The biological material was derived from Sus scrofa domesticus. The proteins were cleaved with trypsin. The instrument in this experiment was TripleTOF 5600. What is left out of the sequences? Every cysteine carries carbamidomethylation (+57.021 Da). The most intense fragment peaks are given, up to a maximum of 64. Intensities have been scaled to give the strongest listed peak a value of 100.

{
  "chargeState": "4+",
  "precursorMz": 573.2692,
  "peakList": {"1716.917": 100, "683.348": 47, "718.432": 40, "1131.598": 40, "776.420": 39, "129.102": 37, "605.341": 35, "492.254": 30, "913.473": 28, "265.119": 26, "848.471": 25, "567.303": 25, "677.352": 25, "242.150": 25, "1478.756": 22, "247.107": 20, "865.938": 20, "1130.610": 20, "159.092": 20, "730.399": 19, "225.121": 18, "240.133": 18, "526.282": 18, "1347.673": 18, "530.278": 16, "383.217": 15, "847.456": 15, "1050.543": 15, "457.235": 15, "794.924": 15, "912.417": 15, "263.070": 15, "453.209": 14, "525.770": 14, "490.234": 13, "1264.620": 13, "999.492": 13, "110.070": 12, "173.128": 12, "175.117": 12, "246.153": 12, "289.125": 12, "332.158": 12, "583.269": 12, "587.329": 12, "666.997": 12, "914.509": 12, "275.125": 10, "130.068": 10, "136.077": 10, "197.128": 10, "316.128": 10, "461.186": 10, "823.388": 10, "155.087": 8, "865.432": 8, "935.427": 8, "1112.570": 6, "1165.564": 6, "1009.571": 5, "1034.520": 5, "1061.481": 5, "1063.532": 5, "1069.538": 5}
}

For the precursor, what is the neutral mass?
The expression (m/z − 1.00728) × 4 evaluates to 2289.048 Da.

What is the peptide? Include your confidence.
* EYWDM[+15.9949]ALTVDHHVFFAHR (confidence 99%)

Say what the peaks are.
175.117 = y1; 383.217 = y3; 530.278 = y4; 677.352 = y5; 776.420 = y6; 913.473 = y7; 457.235 = y7 2+; 1050.543 = y8; 525.770 = y8 2+; 1165.564 = y9; 1264.620 = y10; 683.348 = y11 2+; 1478.756 = y12; 999.492 = y16 2+; 1347.673 = y11-H2O; 461.186 = b3-H2O; 265.119 = a2; 453.209 = internal TVDH; 110.070 = H immonium; 136.077 = Y immonium; 159.092 = W immonium

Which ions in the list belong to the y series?
y1, y3, y4, y5, y6, y7, y8, y9, y10, y11, y12 and y16.

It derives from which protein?
Calicin (CCIN, F1ST87), residues 26 to 43.

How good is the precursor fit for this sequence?
Calculated m/z: 573.2679; error: +2.2 ppm.

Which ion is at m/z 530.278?
That's y4 at m/z 530.278, in other words the last 4 residues (FAHR), charge 1+.